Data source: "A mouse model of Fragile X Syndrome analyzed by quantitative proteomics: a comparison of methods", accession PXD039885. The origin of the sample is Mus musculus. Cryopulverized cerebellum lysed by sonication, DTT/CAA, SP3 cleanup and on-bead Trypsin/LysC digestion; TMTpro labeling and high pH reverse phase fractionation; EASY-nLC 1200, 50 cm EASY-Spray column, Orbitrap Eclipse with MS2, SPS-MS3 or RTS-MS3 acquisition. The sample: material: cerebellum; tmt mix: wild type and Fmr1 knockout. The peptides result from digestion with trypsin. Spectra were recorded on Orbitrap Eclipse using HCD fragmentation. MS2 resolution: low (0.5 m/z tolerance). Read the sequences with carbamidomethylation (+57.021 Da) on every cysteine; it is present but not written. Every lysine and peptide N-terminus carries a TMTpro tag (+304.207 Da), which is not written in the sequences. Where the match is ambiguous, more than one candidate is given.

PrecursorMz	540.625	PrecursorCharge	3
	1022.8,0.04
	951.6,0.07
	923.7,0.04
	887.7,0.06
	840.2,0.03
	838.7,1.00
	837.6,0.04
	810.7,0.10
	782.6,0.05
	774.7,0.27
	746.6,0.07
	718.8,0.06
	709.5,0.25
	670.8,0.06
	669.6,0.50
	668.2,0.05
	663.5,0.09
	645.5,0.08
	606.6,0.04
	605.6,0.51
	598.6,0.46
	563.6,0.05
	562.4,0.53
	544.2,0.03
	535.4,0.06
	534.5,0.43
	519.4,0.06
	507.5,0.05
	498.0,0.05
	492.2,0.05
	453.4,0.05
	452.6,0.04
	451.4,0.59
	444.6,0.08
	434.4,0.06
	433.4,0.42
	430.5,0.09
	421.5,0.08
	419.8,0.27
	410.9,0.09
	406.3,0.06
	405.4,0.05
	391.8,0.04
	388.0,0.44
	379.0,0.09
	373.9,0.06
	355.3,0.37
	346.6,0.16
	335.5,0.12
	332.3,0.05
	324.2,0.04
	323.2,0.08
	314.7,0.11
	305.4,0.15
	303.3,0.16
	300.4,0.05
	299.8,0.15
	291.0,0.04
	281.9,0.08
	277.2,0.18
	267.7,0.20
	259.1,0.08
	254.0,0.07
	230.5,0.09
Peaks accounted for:
299.8,y2^2
335.5,y3^2
405.4,a1
410.9,b4-H2O^2
419.8,b4^2
433.4,b1
434.4,b1+i
451.4,y1
452.6,y1+i
534.5,a2
562.4,b2
563.6,b2+i
598.6,y2
669.6,y3
709.5,b3
782.6,y4
951.6,b5
1022.8,b6
Sequence: QEM[+15.9949]ELAM[+15.9949]K [very strong, 99%]
Modified residues: oxidation on M3 and oxidation on M7; Formula: C56[13C]14H120N12[15N]4O22S2; Calculated monoisotopic mass: 1618.8556 Da; Matched intensity: 42%; Cleavages seen: 7 of 7; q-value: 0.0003; Source protein: Protein RUFY3 (Rufy3, Q9D394); Organism: Mus musculus